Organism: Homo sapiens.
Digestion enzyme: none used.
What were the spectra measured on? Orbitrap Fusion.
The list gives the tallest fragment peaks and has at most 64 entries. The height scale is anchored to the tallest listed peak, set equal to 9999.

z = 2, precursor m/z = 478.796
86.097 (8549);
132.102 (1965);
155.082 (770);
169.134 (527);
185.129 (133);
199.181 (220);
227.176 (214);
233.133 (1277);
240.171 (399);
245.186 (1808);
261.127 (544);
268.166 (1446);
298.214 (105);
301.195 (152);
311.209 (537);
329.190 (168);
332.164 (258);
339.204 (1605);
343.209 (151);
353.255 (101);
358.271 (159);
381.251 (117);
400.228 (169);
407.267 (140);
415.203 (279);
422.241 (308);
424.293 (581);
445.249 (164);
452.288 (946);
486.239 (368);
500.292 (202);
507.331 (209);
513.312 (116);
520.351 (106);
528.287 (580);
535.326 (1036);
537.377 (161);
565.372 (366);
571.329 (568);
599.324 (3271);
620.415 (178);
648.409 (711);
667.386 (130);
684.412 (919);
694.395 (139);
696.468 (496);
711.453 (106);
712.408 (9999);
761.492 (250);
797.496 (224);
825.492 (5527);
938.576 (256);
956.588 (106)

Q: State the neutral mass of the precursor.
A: A neutral mass of 955.577 Da follows from (m/z − 1.00728) × 2.

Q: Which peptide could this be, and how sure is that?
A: M(ox)LPGLALLL, high

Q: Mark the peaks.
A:
  712.408 b7
  86.097 immonium L/I
  825.492 b8
  599.324 b6
  132.102 y1
  245.186 y2
  339.204 int. PGLA
  268.166 int. LPG
  233.133 a2
  535.326 b6-64
  452.288 int. PGLAL
  684.412 a7
  155.082 int. PG
  648.409 b7-64
  528.287 b5
  571.329 a6
  261.127 b2
  696.468 y7
  565.372 int. PGLALL
  415.203 b4
  761.492 b8-64
  797.496 a8
  227.176 y2-18
  500.292 a5
  358.271 y3
  694.395 b7-18
  185.129 int. LA
  381.251 int. LPGL
  956.588 precursor
  298.214 int. LAL